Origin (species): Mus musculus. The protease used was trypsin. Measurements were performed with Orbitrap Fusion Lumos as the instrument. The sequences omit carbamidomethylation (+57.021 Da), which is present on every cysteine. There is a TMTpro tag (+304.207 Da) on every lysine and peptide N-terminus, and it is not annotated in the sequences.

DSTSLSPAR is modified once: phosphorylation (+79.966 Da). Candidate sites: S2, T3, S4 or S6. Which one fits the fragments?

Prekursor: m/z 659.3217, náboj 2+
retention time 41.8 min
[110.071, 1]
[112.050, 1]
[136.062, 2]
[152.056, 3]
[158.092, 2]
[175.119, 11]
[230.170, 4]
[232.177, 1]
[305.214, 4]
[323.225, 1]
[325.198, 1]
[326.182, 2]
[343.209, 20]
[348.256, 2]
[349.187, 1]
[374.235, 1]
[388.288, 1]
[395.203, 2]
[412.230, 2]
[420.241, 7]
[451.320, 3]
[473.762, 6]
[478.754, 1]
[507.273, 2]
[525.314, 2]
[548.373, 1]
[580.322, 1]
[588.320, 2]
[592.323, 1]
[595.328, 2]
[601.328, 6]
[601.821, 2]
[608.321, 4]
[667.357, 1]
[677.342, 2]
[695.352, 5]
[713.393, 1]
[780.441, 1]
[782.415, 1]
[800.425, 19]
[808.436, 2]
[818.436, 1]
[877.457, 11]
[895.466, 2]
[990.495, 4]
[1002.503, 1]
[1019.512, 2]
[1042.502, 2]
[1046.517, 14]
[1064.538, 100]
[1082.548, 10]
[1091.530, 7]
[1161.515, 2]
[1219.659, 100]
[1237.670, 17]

The site is S6, that is, DSTSLS(+79.97)PAR. The modification must be on S6, not on S4, to fit b4 at 695.352 and b5 at 808.436. The ion evidence from b3 at 608.321, b4 at 695.352 and b5 at 808.436 matches a modified S6 and not a modification on T3. Looking at b3 at 608.321, b4 at 695.352 and b5 at 808.436, the match is with S6, not with S2.

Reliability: secure, 99%
Identified fragments: 343.209 = y3; 800.425 = y8-H3PO4; 175.119 = y1; 877.457 = b6-H3PO4; 420.241 = b1; 695.352 = b4; 305.214 = tag ion; 608.321 = b3; 326.182 = y3-NH3; 808.436 = b5; 525.314 = y5-H3PO4; 412.230 = y4-H3PO4; 677.342 = b4-H2O; 507.273 = b2; 158.092 = y1-NH3; 667.357 = a4; 580.322 = a3; 325.198 = y3-H2O; 713.393 = y7-H3PO4; 780.441 = a5